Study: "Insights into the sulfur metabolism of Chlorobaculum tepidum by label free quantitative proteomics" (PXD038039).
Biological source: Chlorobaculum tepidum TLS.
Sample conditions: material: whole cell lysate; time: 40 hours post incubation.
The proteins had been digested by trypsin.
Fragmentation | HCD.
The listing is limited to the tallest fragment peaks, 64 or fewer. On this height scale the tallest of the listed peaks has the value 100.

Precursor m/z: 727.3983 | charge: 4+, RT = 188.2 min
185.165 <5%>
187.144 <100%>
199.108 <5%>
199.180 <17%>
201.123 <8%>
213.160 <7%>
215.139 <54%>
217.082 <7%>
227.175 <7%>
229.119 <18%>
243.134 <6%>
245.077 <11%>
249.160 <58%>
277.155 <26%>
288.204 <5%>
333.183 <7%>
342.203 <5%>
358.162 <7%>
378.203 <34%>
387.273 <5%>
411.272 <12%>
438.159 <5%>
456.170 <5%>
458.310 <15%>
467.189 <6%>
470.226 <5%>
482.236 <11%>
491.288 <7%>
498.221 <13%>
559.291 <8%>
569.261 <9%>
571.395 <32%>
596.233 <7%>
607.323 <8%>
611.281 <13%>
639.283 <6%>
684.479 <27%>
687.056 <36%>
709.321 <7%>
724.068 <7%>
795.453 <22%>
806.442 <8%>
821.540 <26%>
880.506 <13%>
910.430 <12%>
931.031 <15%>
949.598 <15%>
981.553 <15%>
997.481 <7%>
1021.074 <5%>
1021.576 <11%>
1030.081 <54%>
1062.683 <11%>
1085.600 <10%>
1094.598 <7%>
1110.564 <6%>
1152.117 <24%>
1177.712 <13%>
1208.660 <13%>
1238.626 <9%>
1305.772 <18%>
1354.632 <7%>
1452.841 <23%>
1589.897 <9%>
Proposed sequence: TLYILDEPTTGLHFQDIQHLLAVLR (99%)
Molecular formula: C134H212N34O38 | Explained intensity: 84% | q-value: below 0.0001 | From protein: UvrABC system protein A (uvrA1, Q8KBU3) | Residues: 854-878 | Protein's organism: Chlorobaculum tepidum | Order not fixed by the main ion series: T1-L2, G11-L12, L24-R25
Peak assignments: 185.165 int. VL-CO | 187.144 a2 | 199.108 int. PT | 199.180 int. IL-CO | 201.123 int. LD-CO | 213.160 int. VL | 215.139 b2 | 217.082 int. DE-CO | 227.175 int. IL | 229.119 int. LD | 245.077 int. DE | 249.160 int. LY-CO | 277.155 int. LY | 288.204 y2 | 342.203 int. ILD | 358.162 int. LDE | 378.203 b3 | 387.273 y3 | 411.272 y7²⁺ | 458.310 y4 | 491.288 b4 | 571.395 y5 | 607.323 int. PTTGLH | 684.479 y6 | 687.056 y18³⁺ | 795.453 y13²⁺ | 821.540 y7 | 880.506 y15²⁺ | 931.031 y16²⁺ | 949.598 y8 | 981.553 y17²⁺ | 1021.074 y18-H2O²⁺ | 1021.576 y18-NH3²⁺ | 1030.081 y18²⁺ | 1062.683 y9 | 1085.600 y19-H2O²⁺ | 1094.598 y19²⁺ | 1152.117 y20²⁺ | 1177.712 y10 | 1208.660 y21²⁺ | 1305.772 y11 | 1452.841 y12 | 1589.897 y13